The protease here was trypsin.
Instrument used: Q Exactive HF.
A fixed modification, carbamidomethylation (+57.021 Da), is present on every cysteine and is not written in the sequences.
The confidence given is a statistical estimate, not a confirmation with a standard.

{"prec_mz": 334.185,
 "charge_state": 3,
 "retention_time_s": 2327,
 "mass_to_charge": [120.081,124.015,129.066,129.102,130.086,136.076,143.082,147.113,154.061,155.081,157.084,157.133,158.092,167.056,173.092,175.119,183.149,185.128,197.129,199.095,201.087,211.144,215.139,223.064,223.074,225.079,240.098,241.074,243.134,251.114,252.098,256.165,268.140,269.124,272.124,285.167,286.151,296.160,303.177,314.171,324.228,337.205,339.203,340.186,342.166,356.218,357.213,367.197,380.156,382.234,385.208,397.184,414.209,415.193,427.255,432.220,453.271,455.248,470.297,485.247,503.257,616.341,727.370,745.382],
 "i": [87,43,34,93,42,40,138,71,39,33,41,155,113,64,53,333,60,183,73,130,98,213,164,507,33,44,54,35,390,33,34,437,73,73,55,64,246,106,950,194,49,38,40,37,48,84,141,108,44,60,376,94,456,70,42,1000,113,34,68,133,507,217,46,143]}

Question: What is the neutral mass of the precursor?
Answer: Neutral mass = 3 × (m/z − 1.00728) = 999.533 Da.

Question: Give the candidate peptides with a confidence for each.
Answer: AALELAEQR
Match confidence: 0.99

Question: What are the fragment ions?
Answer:
* 143.082 = b2
* 157.133 = int AL-CO
* 158.092 = y1-NH3
* 173.092 = int AE-CO
* 175.119 = y1
* 185.128 = int AL
* 201.087 = int AE
* 215.139 = int LE-CO
* 243.134 = int LE
* 256.165 = b3
* 285.167 = y2-H2O
* 286.151 = y2-NH3
* 296.160 = int ALE-H2O
* 303.177 = y2
* 314.171 = int ALE
* 356.218 = int LEL
* 357.213 = a4
* 367.197 = b4-H2O
* 385.208 = b4
* 414.209 = y3-H2O
* 415.193 = y3-NH3
* 427.255 = int ALEL
* 432.220 = y3
* 485.247 = y4-H2O
* 503.257 = y4
* 616.341 = y5
* 727.370 = y6-H2O
* 745.382 = y6